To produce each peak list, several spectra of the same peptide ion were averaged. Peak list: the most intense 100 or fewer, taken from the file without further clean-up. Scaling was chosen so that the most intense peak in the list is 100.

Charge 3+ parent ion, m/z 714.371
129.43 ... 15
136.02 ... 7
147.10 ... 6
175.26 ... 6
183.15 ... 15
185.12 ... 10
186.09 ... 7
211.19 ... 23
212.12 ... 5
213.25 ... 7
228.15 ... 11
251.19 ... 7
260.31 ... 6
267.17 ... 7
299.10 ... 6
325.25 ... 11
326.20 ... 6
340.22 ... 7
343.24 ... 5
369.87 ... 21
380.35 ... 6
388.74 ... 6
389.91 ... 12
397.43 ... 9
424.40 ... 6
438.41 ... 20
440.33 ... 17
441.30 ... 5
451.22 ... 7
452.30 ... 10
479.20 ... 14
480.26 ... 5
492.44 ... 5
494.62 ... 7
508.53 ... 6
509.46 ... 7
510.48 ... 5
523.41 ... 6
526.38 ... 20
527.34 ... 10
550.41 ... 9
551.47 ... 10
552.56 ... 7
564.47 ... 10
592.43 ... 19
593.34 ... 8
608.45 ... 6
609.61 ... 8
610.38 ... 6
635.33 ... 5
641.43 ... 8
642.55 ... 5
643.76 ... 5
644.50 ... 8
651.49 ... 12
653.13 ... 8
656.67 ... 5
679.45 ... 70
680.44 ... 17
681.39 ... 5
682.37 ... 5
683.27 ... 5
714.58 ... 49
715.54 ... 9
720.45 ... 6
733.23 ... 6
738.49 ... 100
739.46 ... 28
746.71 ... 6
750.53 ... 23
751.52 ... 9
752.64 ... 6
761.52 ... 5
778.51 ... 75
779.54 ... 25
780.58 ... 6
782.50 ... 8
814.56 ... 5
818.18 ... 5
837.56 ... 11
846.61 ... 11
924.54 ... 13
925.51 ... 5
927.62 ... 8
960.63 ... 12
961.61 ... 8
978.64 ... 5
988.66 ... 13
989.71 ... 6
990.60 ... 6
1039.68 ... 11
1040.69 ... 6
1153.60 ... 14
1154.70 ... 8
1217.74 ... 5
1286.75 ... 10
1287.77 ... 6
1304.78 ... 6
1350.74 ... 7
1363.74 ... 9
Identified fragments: b2-NH3+ 211.19 | b2+ 228.15 | y2+ 260.31 | b3+ 325.25 | b6++ 340.22 | y6++ 369.87 | y3-NH3+ 380.35 | b7++ 389.91 | y3+ 397.43 | b8++ 438.41 | y4+ 526.38 | b5+ 550.41 | b11++ 609.61 | y5+ 641.43 | a6+ 651.49 | b12++ 653.13 | b6+ 679.45 | b6+ isotope 680.44 | y6-H2O+ 720.45 | y6+ 738.49 | y6+ isotope 739.46 | a7+ 750.53 | b7-NH3+ 761.52 | b7+ 778.51 | b7+ isotope 779.54 | y7+ 837.56 | y8+ 924.54 | y8+ isotope 925.51 | b9+ 988.66 | b9+ isotope 989.71 | y9+ 1039.68 | y9+ isotope 1040.69 | y10+ 1153.60 | y10+ isotope 1154.70 | b11+ 1217.74 | b12-H2O+ 1286.75 | b12+ 1304.78 | y12+ 1363.74
First choice: ARPPQEVPLNDSVPDEHLK
Conf.: near certain
Formula: C93H149N27O31 | Calculated mass: 2140.0913 Da

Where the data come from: The sample was sourced from Zea mays. The fragmentation method was HCD. The fragment scans are low resolution (about ±0.5 m/z).